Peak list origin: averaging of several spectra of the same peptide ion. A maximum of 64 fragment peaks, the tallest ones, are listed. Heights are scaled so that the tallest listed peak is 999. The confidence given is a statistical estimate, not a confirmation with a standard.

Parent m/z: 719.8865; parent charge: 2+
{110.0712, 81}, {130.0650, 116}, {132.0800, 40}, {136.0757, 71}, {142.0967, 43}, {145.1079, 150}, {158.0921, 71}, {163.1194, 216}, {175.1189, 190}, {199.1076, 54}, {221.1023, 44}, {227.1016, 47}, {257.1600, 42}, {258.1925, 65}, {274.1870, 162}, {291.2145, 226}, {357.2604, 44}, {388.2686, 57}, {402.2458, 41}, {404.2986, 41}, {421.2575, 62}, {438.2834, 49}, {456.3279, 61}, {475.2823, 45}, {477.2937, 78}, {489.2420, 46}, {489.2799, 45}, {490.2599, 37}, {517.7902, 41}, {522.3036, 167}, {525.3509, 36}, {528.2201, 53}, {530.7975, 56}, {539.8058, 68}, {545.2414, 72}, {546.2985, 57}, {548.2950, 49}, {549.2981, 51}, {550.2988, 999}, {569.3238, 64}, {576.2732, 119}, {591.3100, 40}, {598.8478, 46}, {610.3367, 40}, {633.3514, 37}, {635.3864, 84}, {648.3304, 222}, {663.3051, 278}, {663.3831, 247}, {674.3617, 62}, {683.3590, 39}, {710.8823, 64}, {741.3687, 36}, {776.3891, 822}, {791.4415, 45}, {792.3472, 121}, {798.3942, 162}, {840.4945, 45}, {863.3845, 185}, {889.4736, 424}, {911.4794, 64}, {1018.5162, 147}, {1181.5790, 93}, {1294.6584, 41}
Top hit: (+144.10)-LYEIGAGTSEVR, high
Modified residues: an iTRAQ 4-plex tag on the N-terminus
Elemental formula: C60[13C]3H103N16[15N]O21
Theoretical neutral mass: 1437.7585 Da
Fragment ions: 136.08 = Imm-Y, 145.11 = intact tag, 158.09 = y1-NH3, 175.12 = y1, 257.16 = y2-NH3, 258.19 = b1, 274.19 = y2, 421.26 = b2, 490.26 = y4, 522.30 = a3, 550.30 = b3, 591.31 = y5, 635.39 = a4, 648.33 = y6, 663.38 = b4, 710.88 = p-H2O^2, 776.39 = y8, 791.44 = b6, 889.47 = y9, 1018.52 = y10, 1181.58 = y11

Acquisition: Biological source: Plasmodium falciparum. Fragmentation used: HCD.